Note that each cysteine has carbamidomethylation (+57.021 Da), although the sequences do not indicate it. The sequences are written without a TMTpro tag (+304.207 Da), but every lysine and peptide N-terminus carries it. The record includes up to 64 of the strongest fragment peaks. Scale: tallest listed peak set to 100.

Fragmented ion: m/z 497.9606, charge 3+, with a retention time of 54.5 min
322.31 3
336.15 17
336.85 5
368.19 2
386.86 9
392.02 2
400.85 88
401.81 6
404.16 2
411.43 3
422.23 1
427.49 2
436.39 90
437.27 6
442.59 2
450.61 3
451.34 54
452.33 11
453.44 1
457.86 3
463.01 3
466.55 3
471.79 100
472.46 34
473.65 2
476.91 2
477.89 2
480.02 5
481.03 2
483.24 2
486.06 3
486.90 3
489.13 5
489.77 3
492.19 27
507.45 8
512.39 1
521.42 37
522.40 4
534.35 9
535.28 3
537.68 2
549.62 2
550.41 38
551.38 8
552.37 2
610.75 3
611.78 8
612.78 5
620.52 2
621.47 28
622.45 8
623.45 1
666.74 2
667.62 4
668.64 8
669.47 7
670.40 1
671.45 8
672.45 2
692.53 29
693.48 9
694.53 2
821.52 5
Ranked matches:
  TQHEAAVK (99%)
Modified residues: only the fixed ones
Molecular formula: C53[13C]14H112N14[15N]4O19
Cleavages seen: 6 of 7
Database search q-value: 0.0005
Protein match: Centrosomal protein of 131 kDa (CEP131, Q9UPN4)
Taxon: Homo sapiens
Observed mass: 1490.860 Da
Fragment annotation:
322.31 3 ?
336.15 17 b3++
336.85 5 ?
368.19 2 ?
386.86 9 ?
392.02 2 ?
400.85 88 b4++
401.81 6 ?
404.16 2 ?
411.43 3 y5++
422.23 1 ?
427.49 2 ?
436.39 90 b5++
437.27 6 ?
442.59 2 ?
450.61 3 ?
451.34 54 y1
452.33 11 y1 isotope
453.44 1 ?
457.86 3 ?
463.01 3 ?
466.55 3 ?
471.79 100 b6++
472.46 34 ?
473.65 2 ?
476.91 2 ?
477.89 2 ?
480.02 5 ?
481.03 2 ?
483.24 2 ?
486.06 3 ?
486.90 3 ?
489.13 5 ?
489.77 3 ?
492.19 27 parent-H2O+++
507.45 8 ?
512.39 1 ?
521.42 37 b7++
522.40 4 ?
534.35 9 b2
535.28 3 b2 isotope
537.68 2 ?
549.62 2 ?
550.41 38 y2
551.38 8 y2 isotope
552.37 2 ?
610.75 3 ?
611.78 8 ?
612.78 5 ?
620.52 2 ?
621.47 28 y3
622.45 8 y3 isotope
623.45 1 ?
666.74 2 ?
667.62 4 ?
668.64 8 ?
669.47 7 ?
670.40 1 ?
671.45 8 b3
672.45 2 b3 isotope
692.53 29 y4
693.48 9 y4 isotope
694.53 2 ?
821.52 5 y5

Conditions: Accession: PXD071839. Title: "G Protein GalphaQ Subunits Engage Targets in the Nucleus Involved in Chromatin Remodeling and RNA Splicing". The sample analysed here came from Homo sapiens. Experimental condition: strain: HEK293A; material: cells; extract: streptavidin pulldown of biotinylated proteins; multiplexed conditions: Galphaq(Q209L)-TurboID, Galphaq(wild type)-TurboID, TurboID-CaaX control. Proteolysis: trypsin. Fragmentation: CID; instrument: Orbitrap Fusion. MS2 resolution: low (0.5 m/z tolerance).